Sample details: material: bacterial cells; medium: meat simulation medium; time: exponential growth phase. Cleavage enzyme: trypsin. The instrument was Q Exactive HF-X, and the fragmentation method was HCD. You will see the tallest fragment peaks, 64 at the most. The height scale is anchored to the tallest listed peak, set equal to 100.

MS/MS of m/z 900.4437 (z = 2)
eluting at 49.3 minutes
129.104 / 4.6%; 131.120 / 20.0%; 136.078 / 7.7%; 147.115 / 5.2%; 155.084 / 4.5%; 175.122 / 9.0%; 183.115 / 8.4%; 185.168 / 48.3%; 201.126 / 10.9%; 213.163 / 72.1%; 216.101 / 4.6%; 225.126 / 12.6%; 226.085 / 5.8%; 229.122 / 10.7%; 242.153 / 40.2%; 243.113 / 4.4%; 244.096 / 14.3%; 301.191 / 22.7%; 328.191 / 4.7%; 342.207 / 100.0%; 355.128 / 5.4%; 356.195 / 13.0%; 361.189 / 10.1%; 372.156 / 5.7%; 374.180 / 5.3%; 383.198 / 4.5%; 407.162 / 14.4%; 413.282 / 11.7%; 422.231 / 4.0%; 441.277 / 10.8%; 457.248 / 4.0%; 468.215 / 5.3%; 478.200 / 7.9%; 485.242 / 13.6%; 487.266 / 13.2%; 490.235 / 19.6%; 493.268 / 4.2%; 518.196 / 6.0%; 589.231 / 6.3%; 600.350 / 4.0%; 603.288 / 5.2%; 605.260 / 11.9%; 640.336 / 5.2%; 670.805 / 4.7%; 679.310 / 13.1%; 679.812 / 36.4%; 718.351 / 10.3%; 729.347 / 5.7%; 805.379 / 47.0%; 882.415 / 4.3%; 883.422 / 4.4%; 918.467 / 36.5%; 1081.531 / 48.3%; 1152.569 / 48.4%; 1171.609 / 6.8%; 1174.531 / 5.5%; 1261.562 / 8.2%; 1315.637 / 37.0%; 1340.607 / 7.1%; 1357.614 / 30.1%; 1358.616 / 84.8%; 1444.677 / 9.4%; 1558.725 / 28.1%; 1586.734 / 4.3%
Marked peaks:
136.08: Y immonium
175.12: y1
225.13: b2-NH3
242.15: b2
356.20: b3
361.19: y3
372.16: internal QNE
407.16: internal NEY
457.25: a4
468.22: b4-NH3
478.20: internal NEYA
485.24: b4
490.24: y4
605.26: y5
718.35: y6
805.38: y7
882.42: b7
883.42: b7 M+1
918.47: y8
1081.53: y9
1152.57: y10
1315.64: y11
1444.68: y12
1558.73: y13
Proposed peptide: LQNEYAYLSLDEGER
Probability correct: 0.99
Runners-up: none in contention
Formula: C78H118N20O29 | Monoisotopic mass: 1798.8374 Da | Error: +19.7 ppm | Bonds covered: 12 of 14 | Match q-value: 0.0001 | Protein: Uncharacterized protein (BTBSAS_10172, A0A1D2LE98) | Position in protein: 127-141 | Neutral mass: 1798.873 Da
Probable co-eluting peptide: LVEVPSGTDEMFASSTK (2+), giving y1 147.12, b2 213.16, b3 342.21, y4 422.23, b4 441.28, y5 493.27, y6 640.34, y13 1357.61